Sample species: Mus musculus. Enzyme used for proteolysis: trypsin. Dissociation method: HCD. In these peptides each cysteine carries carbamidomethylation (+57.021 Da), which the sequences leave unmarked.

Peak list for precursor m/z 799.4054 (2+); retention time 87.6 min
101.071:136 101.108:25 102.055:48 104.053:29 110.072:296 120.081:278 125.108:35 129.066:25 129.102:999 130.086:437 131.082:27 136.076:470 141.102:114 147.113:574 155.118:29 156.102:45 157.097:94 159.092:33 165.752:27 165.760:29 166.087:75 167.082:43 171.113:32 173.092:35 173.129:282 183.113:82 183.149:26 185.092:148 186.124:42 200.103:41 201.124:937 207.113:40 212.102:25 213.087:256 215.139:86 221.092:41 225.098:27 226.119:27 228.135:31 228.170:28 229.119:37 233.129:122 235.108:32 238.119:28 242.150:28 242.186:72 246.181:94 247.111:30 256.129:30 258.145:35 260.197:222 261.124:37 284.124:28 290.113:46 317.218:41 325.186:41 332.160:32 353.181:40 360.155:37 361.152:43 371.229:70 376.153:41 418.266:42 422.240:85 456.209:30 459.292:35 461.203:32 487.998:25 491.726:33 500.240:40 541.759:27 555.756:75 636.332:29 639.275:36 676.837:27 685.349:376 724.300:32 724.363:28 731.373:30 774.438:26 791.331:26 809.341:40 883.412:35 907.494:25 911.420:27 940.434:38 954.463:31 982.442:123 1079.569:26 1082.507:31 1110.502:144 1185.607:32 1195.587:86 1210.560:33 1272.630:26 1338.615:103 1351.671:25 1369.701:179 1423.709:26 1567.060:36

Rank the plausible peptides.
DIPSFERYMAQLK
Certainty: secure
Other possibilities: n/a

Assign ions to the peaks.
{"101.071": "Imm-Q", "101.108": "Imm-K", "102.055": "Imm-E", "104.053": "Imm-M", "120.081": "Imm-F", "129.102": "y1-H2O", "130.086": "y1-NH3", "136.076": "Imm-Y", "147.113": "y1", "157.097": "internal-PS-CO", "167.082": "internal-PS-H2O", "185.092": "internal-PS", "200.103": "internal-AQ", "201.124": "a2", "207.113": "internal-SF-CO", "229.119": "b2", "235.108": "internal-SF", "242.150": "internal-QL", "242.186": "y2-H2O", "260.197": "y2", "332.160": "internal-PSF", "371.229": "y3-NH3", "459.292": "y4", "461.203": "internal-PSFE", "676.837": "y11-NH3(2+)", "685.349": "y11(2+)", "1185.607": "y9", "1210.560": "b10", "1272.630": "y10", "1338.615": "b11", "1351.671": "y11-H2O", "1369.701": "y11"}